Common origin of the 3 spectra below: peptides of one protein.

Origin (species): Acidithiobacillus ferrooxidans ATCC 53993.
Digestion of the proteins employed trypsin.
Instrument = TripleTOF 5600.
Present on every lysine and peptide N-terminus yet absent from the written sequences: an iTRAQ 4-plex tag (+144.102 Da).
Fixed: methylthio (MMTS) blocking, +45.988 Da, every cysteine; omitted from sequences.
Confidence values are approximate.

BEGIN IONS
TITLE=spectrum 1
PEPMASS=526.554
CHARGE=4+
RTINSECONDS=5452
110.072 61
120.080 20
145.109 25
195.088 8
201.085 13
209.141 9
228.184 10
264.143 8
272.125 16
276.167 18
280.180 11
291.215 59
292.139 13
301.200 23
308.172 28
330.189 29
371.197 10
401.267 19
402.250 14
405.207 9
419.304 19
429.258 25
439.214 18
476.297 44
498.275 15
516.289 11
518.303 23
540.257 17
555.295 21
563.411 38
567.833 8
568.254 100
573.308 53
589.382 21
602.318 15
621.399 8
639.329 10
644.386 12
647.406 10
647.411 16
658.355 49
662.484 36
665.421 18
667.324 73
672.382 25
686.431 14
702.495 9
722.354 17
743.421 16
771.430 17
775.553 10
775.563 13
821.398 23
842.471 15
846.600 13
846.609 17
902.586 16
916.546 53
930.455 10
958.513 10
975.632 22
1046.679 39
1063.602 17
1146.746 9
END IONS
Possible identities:
1) YMEVPGHVAEAIVKK: high, 99%
What each peak is: immonium H 110.072 | intact tag 145.109 | internal AEA 272.125 | a1 280.180 | y1 291.215 | internal PGH 292.139 | b1 308.172 | b2 439.214 | a3 540.257 | y2 563.411 | b3 568.254 | a4 639.329 | y3 662.484 | b4 667.324 | y4 775.563 | b6 821.398 | y5 846.600 | y7 1046.679

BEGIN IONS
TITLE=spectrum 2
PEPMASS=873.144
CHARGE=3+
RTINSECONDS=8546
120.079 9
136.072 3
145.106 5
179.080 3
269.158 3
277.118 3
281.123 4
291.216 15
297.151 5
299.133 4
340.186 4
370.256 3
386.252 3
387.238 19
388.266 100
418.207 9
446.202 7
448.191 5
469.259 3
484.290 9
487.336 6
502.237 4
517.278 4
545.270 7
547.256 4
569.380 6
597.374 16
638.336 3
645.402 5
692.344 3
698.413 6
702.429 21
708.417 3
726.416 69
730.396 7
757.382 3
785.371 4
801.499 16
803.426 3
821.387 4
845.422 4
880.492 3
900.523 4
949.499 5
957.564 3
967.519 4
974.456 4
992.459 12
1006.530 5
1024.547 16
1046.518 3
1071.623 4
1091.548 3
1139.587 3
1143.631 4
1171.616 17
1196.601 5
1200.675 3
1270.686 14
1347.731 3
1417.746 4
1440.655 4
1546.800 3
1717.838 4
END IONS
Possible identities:
1) LEPLEPGSGFVFENGVVGGTVPK: high, 99%
What each peak is: immonium F 120.079 | internal FE 277.118 | y1 291.216 | internal PGSG 299.133 | internal EPL 340.186 | y2-H2O 370.256 | b2 387.238 | y2 388.266 | internal PGSGF 446.202 | b3 484.290 | y3 487.336 | internal PGSGFV 545.270 | a4 569.380 | b4 597.374 | y5 645.402 | y6 702.429 | b5-H2O 708.417 | b5 726.416 | y7 801.499 | b7 880.492 | b8-H2O 949.499 | b8 967.519 | b9-H2O 1006.530 | b9 1024.547 | y10 1071.623 | b10 1171.616 | y11 1200.675 | b11 1270.686 | y12 1347.731 | b12 1417.746 | b13 1546.800 | b15 1717.838

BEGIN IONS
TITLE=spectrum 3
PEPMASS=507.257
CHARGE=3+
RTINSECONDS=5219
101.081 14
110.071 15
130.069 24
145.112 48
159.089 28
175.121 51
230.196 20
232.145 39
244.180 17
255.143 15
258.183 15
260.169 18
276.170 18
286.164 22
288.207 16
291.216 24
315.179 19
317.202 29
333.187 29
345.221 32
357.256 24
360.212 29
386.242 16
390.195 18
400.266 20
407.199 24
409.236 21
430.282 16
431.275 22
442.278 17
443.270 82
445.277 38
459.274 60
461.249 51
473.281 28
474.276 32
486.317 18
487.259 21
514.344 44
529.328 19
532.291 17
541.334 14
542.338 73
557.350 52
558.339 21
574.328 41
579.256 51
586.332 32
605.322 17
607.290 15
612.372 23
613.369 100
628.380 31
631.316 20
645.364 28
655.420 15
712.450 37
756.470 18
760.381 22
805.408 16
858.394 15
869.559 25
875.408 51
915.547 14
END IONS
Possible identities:
1) SINWDDALQGTR: high, 99%
What each peak is: intact tag 145.112 | immonium W 159.089 | y1 175.121 | b1 232.145 | y2 276.170 | y3-H2O 315.179 | y3 333.187 | b2 345.221 | a3 431.275 | b3 459.274 | y4 461.249 | y5 574.328 | y6 645.364 | b5 760.381 | y8-NH3 858.394 | b6 875.408

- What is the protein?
  Elongation factor G (fusA, B5ELX6).

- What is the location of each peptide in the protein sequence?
  SINWDDALQGTR (190-201), LEPLEPGSGFVFENGVVGGTVPK (520-542), YMEVPGHVAEAIVKK (682-696).

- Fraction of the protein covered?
  The protein has 699 residues and they cover 50 of them (7%).